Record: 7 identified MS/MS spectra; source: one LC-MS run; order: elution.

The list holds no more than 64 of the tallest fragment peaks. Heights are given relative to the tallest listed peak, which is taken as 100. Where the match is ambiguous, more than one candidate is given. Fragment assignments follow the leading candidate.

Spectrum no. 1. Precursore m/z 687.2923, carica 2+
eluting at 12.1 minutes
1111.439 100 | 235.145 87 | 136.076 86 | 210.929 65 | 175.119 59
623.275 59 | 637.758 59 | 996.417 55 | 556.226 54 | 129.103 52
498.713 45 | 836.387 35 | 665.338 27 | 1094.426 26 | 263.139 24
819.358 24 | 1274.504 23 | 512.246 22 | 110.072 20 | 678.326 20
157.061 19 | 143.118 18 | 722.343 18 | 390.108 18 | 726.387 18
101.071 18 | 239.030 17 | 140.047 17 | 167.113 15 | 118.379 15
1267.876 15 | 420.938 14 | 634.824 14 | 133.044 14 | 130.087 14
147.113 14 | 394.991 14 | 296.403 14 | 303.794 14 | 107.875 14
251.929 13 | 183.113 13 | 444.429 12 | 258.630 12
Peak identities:
- y1 +R, 175.119
- y4 +C[+57.0215]C[+57.0215]K, 623.275
- y5 +V, 722.343
- y6 +N, 836.387
- y7 +C[+57.0215], 996.417
- y7++, 498.713
- y8 +D, 1111.439
- y8++, 556.226
- y9 +Y, 1274.504
- y9++, 637.758
- b2 +VY, 263.139
- y6-NH3, 819.358
- y8-NH3, 1094.426
- a2, 235.145
- internal DC[+57.0215]N, 390.108
- Imm-C(cam), 133.044
- Imm-Y, 136.076
Rank 1: VYDC[+57.0215]NVC[+57.0215]C[+57.0215]KR
Match confidence: 99%
Calculated monoisotopic mass: 1372.5686 Da
Backbone bonds with an ion: 7 of 9
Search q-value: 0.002

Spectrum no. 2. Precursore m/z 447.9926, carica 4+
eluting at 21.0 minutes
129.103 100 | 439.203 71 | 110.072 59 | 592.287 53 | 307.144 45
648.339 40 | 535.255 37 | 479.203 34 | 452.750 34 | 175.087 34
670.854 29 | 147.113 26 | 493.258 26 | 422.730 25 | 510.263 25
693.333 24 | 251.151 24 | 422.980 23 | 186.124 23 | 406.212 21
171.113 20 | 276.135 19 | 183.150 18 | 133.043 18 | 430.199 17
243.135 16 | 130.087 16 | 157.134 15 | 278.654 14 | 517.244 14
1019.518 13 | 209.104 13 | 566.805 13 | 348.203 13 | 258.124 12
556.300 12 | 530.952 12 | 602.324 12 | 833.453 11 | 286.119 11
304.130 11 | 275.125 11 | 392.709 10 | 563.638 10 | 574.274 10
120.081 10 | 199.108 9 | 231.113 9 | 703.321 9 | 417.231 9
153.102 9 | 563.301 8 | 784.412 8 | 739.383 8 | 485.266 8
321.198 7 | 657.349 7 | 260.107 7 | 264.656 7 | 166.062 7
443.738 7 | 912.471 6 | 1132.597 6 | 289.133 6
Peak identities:
- y1 +K, 147.113
- y2 +C[+57.0215], 307.144
- y3 +V, 406.212
- y4 +E, 535.255
- y5 +I, 648.339
- y7 +GK, 833.453
- y7++, 417.231
- y8++ +A, 452.750
- y9 +D, 1019.518
- y9++, 510.263
- y10 +I, 1132.597
- y10++, 566.805
- y11++ +A, 602.324
- y12++ +H, 670.854
- y13++ +H, 739.383
- y13+++, 493.258
- y14+++ +L, 530.952
- y15+++ +P, 563.301
- y15++++, 422.730
- b2 +TP, 199.108
- b6, 657.349
- y1-H2O, 129.103
- y1-NH3, 130.087
- y2-H2O, 289.133
- y4-H2O, 517.244
- a2, 171.113
- precursor-NH3++++, 443.738
- internal GK, 186.124
- internal HA, 209.104
- internal IE, 243.135
- internal LH, 251.151
- internal VC[+57.0215], 260.107
- internal HH, 275.125
- internal PLH, 348.203
- internal PLHHA, 556.300
- Imm-H, 110.072
- Imm-C(cam), 133.043
- y15++++ M+1, 422.980
- y15+++ M+1, 563.638
Rank 1: TPLHHAIDAGKIEVC[+57.0215]K
Match confidence: 99%
Calculated monoisotopic mass: 1787.9352 Da
Backbone bonds with an ion: 14 of 15
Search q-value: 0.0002

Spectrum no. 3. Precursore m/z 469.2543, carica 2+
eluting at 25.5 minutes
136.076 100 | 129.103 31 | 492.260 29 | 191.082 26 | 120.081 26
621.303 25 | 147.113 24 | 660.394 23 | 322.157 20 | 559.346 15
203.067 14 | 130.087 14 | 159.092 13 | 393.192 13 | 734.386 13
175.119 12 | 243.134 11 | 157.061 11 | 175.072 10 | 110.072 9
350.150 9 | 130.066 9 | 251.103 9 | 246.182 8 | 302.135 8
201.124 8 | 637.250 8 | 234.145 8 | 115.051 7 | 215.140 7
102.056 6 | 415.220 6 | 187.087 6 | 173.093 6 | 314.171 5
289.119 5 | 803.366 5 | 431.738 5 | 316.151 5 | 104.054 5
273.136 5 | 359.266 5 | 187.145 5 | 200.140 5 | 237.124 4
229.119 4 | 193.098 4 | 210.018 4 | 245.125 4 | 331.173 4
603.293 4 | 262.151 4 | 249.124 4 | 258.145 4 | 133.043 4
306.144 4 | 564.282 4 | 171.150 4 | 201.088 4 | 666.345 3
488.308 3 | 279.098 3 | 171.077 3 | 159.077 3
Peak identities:
- y1 +K, 147.113
- y2 +V, 246.182
- y3 +L, 359.266
- y4 +E, 488.308
- y5 +A, 559.346
- y6 +T, 660.394
- b2 +GG, 115.051
- y1-H2O, 129.103
- y1-NH3, 130.087
- y8-H2O++, 431.738
- internal TAE, 302.135
- internal AEL, 314.171
- internal TAEL, 415.220
- Imm-E, 102.056
- Imm-Y, 136.076
Rank 1: GGYTAELVK
Match confidence: 99%
Calculated monoisotopic mass: 936.4916 Da
Backbone bonds with an ion: 7 of 8
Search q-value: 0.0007

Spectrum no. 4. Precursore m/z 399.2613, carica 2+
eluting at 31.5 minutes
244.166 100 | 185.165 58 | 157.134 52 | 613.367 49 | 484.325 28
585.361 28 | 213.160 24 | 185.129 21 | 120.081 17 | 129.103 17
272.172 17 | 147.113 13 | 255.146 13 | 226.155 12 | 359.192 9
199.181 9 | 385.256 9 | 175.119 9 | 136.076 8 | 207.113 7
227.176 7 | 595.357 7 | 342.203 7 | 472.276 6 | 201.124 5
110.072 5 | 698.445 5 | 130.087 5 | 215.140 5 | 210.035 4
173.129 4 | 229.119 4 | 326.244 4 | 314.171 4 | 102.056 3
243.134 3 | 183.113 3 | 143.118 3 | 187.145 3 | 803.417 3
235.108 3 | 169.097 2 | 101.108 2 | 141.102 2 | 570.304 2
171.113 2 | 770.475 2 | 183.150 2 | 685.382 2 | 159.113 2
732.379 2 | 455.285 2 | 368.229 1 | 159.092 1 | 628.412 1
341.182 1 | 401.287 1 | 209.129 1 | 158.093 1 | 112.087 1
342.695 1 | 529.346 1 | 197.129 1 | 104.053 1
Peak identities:
- y1 +K, 147.113
- y2 +P, 244.166
- y3 +D, 359.192
- y4 +I, 472.276
- y5 +I, 585.361
- y6 +I, 698.445
- b2 +VI, 213.160
- b3 +I, 326.244
- y1-H2O, 129.103
- y1-NH3, 130.087
- y2-H2O, 226.155
- y3-H2O, 341.182
- a2, 185.165
- internal II-CO, 199.181
- internal ID-CO, 201.124
- internal II, 227.176
- internal ID, 229.119
- internal IID, 342.203
- internal IIID, 455.285
- Imm-K, 101.108
Rank 1: VIIIDPK
Match confidence: 98%
Calculated monoisotopic mass: 796.5058 Da
Backbone bonds with an ion: 6 of 6
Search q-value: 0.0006

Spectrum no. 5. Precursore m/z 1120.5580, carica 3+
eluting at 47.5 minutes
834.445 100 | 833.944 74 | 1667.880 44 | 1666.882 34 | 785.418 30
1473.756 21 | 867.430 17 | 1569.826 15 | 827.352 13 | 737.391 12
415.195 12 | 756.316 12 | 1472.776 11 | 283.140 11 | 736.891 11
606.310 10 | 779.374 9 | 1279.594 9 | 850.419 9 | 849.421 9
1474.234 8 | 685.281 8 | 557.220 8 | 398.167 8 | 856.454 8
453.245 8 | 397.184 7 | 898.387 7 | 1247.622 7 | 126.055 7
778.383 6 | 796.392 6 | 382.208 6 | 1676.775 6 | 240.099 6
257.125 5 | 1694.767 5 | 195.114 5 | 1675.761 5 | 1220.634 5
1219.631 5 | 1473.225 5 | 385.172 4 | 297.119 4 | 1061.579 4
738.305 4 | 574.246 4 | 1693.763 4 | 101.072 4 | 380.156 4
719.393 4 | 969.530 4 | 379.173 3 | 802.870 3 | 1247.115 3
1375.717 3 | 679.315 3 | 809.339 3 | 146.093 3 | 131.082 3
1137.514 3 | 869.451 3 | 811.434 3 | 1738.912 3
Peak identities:
- y5, 606.310
- y6 +I, 719.393
- y7 +H, 856.454
- y8 +I, 969.530
- y10 +SY, 1219.631
- y12 +GV, 1375.717
- y13 +P, 1472.776
- y13++, 736.891
- y14 +P, 1569.826
- y14++, 785.418
- y15 +P, 1666.882
- y15++, 833.944
- y16++ +A, 869.451
- y24++, 1247.115
- y29++, 1473.225
- b2 +QQ, 257.125
- b4 +GT, 415.195
- b8, 796.392
- b9 +A, 867.430
- b18, 1693.763
- b2-NH3, 240.099
- b3-NH3, 297.119
- b4-H2O, 397.184
- b4-NH3, 398.167
- b7-H2O, 679.315
- b8-H2O, 778.383
- b8-NH3, 779.374
- b9-H2O, 849.421
- b18-H2O, 1675.761
- a1, 101.072
- internal PP, 195.114
- internal PGQ, 283.140
- internal PGQV, 382.208
- internal PSAE, 385.172
- internal PGQVA, 453.245
- internal PSAEGD, 557.220
- y13++ M+1, 737.391
- y15++ M+1, 834.445
- b9-H2O M+1, 850.419
- y10 M+1, 1220.634
- y24++ M+1, 1247.622
- y15 M+1, 1667.880
- b18-H2O M+1, 1676.775
- b18 M+1, 1694.767
Rank 1: QQGTPGQVAPSAEGDQAAPPPGVSYIHITQTEK
Match confidence: 90%
Calculated monoisotopic mass: 3358.6430 Da
Backbone bonds with an ion: 14 of 32
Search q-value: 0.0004

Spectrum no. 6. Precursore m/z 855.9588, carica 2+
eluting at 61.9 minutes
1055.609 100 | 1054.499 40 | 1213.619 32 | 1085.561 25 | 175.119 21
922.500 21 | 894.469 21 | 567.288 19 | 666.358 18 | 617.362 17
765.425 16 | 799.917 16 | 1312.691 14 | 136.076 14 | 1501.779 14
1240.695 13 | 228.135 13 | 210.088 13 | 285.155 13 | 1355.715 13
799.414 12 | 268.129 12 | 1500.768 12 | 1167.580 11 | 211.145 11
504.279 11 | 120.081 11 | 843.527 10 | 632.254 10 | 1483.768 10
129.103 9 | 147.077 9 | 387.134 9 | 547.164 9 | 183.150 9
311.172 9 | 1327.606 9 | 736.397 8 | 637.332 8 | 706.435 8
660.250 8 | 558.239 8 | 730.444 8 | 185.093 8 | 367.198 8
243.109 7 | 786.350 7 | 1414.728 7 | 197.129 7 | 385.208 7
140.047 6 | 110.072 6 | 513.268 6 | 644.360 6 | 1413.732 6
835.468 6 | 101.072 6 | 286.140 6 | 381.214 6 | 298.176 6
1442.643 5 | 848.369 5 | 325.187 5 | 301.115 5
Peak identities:
- y1 +R, 175.119
- y5, 637.332
- y6 +V, 736.397
- y7 +V, 835.468
- y8 +S, 922.500
- y9 +Y, 1085.561
- y10 +Q, 1213.619
- y11 +V, 1312.691
- y12 +T, 1413.732
- y13 +S, 1500.768
- y14++ +P, 799.414
- b2 +IP, 211.145
- b3 +S, 298.176
- b4-H2O, 381.214
- a2, 183.150
- internal PST-H2O, 268.129
- internal PST, 286.140
- internal PSTV, 385.208
- internal PSTVQ, 513.268
- Imm-Q, 101.072
- Imm-F, 120.081
- Imm-Y, 136.076
- y14++ M+1, 799.917
- y12 M+1, 1414.728
- y13 M+1, 1501.779
Rank 1: IPSTVQYSVVFESVR
Match confidence: 99%
Calculated monoisotopic mass: 1709.8988 Da
Backbone bonds with an ion: 11 of 14
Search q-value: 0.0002

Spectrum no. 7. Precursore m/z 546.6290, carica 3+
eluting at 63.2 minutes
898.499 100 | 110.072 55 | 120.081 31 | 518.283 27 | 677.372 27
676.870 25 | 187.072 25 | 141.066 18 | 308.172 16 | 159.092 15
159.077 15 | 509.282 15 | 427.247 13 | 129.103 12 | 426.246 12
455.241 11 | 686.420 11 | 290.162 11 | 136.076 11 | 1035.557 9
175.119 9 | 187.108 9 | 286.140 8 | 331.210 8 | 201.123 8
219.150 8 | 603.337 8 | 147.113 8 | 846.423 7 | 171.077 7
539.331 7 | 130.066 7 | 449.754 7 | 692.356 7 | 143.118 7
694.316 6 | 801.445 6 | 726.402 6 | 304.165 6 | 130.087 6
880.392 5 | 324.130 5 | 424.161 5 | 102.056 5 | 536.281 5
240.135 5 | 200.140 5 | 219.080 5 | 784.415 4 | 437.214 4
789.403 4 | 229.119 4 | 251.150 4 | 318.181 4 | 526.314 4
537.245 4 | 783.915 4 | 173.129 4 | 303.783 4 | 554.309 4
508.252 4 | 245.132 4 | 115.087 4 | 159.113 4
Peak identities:
- y1 +R, 175.119
- y3 +VG, 331.210
- y6 +ELI, 686.420
- y7 +D, 801.445
- y8 +P, 898.499
- y8++, 449.754
- y9 +H, 1035.557
- y9++, 518.283
- y11++ +GI, 603.337
- y12++ +F, 676.870
- y13++ +V, 726.402
- y14++ +D, 783.915
- b2 +AD, 187.072
- b3 +V, 286.140
- y7-NH3, 784.415
- y9-H2O++, 509.282
- a2, 159.077
- internal IH, 251.150
- internal VFG, 304.165
- internal GIH, 308.172
- internal FGI, 318.181
- internal FGIH, 455.241
- Imm-E, 102.056
- Imm-H, 110.072
- Imm-F, 120.081
- y12++ M+1, 677.372
Rank 1: ADVFGIHPDELIVGR
Match confidence: 99%
Calculated monoisotopic mass: 1636.8573 Da
Backbone bonds with an ion: 10 of 14
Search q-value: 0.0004

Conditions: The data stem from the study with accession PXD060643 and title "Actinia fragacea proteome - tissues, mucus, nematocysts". organism=Actinia fragacea. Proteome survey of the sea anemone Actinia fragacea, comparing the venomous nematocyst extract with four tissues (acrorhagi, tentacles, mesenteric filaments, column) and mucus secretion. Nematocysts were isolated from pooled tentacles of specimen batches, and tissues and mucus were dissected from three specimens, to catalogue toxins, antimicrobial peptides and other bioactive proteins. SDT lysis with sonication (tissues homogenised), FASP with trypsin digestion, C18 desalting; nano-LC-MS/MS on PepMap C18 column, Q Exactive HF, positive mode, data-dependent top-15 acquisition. The sample: extract: SDT buffer protein extract, trypsin digest. Peptides were produced with trypsin as the protease. MS instrument: Q Exactive HF | fragmentation: HCD.